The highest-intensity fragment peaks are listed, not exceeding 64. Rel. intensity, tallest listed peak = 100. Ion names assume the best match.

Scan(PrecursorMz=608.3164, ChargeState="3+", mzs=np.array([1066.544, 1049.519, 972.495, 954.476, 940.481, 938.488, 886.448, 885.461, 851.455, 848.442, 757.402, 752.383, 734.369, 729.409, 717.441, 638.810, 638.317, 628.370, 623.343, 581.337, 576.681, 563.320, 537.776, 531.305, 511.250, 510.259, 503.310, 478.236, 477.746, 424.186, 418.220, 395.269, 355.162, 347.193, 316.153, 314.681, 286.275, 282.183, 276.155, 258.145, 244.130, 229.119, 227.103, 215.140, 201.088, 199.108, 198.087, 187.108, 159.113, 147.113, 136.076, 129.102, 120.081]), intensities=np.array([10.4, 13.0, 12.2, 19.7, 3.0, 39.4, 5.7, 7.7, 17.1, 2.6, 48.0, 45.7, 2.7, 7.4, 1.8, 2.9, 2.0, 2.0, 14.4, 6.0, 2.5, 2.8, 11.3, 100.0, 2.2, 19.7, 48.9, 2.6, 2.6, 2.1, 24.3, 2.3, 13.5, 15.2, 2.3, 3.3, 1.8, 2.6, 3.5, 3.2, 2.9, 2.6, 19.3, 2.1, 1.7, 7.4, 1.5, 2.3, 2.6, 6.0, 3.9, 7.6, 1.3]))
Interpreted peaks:
531.305 → b4
503.310 → a4
757.402 → b6
752.383 → y6
938.488 → y8
418.220 → b3
954.476 → b8-H2O
510.259 → y4
227.103 → int(PE)
851.455 → y7
347.193 → y3
623.343 → y5
355.162 → int(PEQ)
1049.519 → y9-NH3
972.495 → b8
1066.544 → y9
885.461 → b7
129.102 → y1-H2O
729.409 → a6
199.108 → int(PE-CO)
147.113 → y1
136.076 → imm Y
276.155 → y2
314.681 → b5^2+
258.145 → y2-H2O
734.369 → y6-H2O
477.746 → b8-H2O^2+
478.236 → b8-NH3^2+
159.113 → int(SV-CO)
229.119 → int(VE)
316.153 → int(SVE)
187.108 → int(SV)
638.317 → y11-NH3^2+
201.088 → int(AE)
120.081 → imm F
Best hit: RFNIPEQSVELYAEK, probability 99%
PTMs: none
Chemical formula: C82H127N21O26
Intensity explained: 90%
Stretches of unproven order: R1-N3

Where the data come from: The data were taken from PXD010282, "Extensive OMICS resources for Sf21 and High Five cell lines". The study covers Spodoptera frugiperda and Trichoplusia ni. Sample conditions: strain: High Five; material: cells; extract: tryptic peptides, high pH reversed-phase prefractionated; method: MaxQuant Andromeda peak list, HCD FTMS. Peptides were produced with trypsin as the protease. Peaks come from MaxQuant's processed lists, in which most multiply charged fragments are given as 1+.